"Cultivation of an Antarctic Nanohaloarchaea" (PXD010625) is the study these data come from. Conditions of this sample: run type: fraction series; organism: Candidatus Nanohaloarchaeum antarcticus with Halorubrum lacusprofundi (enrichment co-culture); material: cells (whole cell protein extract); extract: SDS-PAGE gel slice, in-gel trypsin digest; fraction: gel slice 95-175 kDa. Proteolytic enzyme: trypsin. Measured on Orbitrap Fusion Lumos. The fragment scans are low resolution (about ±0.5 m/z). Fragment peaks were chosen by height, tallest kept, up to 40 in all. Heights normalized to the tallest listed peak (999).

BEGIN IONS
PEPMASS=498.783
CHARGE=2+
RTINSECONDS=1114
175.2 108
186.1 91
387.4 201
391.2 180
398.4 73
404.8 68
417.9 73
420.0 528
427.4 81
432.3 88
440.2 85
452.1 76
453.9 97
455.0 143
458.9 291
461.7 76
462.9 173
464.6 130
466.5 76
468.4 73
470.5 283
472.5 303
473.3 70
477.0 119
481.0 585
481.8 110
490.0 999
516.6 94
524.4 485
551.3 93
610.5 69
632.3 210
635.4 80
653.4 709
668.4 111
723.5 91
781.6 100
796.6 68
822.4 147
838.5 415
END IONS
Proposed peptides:
1. GTGKEHIVR (confident, 99%)
Calculated mass: 995.5512 Da
Intensity explained: 57%
Cleavages seen: 8 of 8
Neutral mass: 995.551 Da
Stretches of unproven order: none
Annotated peaks: {"175.2": "y1", "387.4": "y3", "391.2": "y6^2+", "420.0": "y7^2+", "470.5": "y8^2+", "473.3": "b5", "490.0": "parent-H2O^2+", "524.4": "y4", "610.5": "b6", "635.4": "y5-H2O", "653.4": "y5", "723.5": "b7", "781.6": "y6", "822.4": "b8", "838.5": "y7"}